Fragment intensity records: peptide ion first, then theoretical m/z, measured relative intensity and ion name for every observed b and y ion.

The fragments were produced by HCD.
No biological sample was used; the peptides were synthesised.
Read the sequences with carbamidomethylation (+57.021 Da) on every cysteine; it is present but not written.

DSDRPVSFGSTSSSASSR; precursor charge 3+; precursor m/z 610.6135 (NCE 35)
175.119 51 "y1"
203.066 8 "b2"
262.151 8 "y2"
286.127 5 "b5(2+)"
335.661 3 "b6(2+)"
349.183 27 "y3"
379.177 8 "b7(2+)"
420.220 38 "y4"
452.712 6 "b8(2+)"
474.194 22 "b4"
481.222 13 "b9(2+)"
507.252 73 "y5"
524.738 3 "b10(2+)"
571.247 2 "b5"
594.284 100 "y6"
670.315 34 "b6"
681.316 94 "y7"
757.348 56 "b7"
782.364 27 "y8"
814.387 8 "y16(2+)"
869.396 11 "y9"
904.416 21 "b8"
926.417 16 "y10"
961.437 34 "b9"
1048.469 10 "b10"
1149.517 2 "b11"

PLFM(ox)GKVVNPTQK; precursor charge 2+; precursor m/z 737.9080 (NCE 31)
147.113 77 "y1"
211.144 100 "b2"
275.171 26 "y2"
358.213 30 "b3"
376.219 9 "y3"
473.272 42 "y4"
505.248 18 "b4"
550.302 15 "b10(2+)"
587.315 30 "y5"
632.840 36 "y11(2+)"
664.855 10 "b12(2+)"
686.383 23 "y6"
689.382 23 "y12(2+)"
785.452 32 "y7"
789.433 12 "b7"
888.501 13 "b8"
970.568 34 "y9"
1002.544 16 "b9"
1117.603 14 "y10"
1200.645 14 "b11"

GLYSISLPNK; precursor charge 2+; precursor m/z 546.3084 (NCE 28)
147.113 3 "y1"
171.113 20 "b2"
261.156 5 "y2"
334.176 15 "b3"
336.208 3 "y6(2+)"
358.208 85 "y3"
421.208 12 "b4"
461.256 23 "y8(2+)"
471.293 19 "y4"
534.292 2 "b5"
558.325 78 "y5"
621.324 2 "b6"
671.409 51 "y6"
758.441 100 "y7"
921.504 59 "y8"

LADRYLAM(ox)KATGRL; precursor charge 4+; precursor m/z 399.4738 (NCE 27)
185.128 3 "b2"
323.206 4 "y6(2+)"
345.224 5 "y3"
396.723 4 "y7(2+)"
432.242 5 "y8(2+)"
432.580 5 "y11(3+)"
446.272 25 "y4"
456.257 1 "b4"
470.922 24 "y12(3+)"
488.598 6 "b13(3+)"
488.784 1 "y9(2+)"
494.601 100 "y13(3+)"
517.309 34 "y5"
619.320 8 "b5"
645.404 10 "y6"

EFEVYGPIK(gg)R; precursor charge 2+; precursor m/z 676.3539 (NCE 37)
175.119 32 "y1"
277.118 29 "b2"
406.161 22 "b3"
417.257 6 "y2"
627.394 39 "y4"
684.415 89 "y5"
847.478 100 "y6"
946.547 30 "y7"
1075.589 14 "y8"

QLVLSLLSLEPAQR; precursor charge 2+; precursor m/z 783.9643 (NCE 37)
175.119 18 "y1"
242.150 50 "b2"
303.178 3 "y2"
341.218 48 "b3"
454.302 4 "b4"
471.267 100 "y4"
541.334 3 "b5"
600.310 19 "y5"
713.394 22 "y6"
800.426 75 "y7"
913.510 66 "y8"
1026.594 32 "y9"
1113.626 74 "y10"
1226.710 59 "y11"
1325.779 33 "y12"

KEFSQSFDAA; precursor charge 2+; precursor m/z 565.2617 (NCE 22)
161.092 46 "y2"
258.145 4 "b2"
276.119 18 "y3"
354.172 1 "b6(2+)"
405.213 21 "b3"
423.187 6 "y4"
427.706 3 "b7(2+)"
485.219 75 "b8(2+)"
492.245 8 "b4"
510.219 14 "y5"
520.738 75 "b9(2+)"
620.304 30 "b5"
638.278 3 "y6"
707.336 25 "b6"
725.310 5 "y7"
854.404 33 "b7"
872.378 3 "y8"
969.431 100 "b8"
1040.468 25 "b9"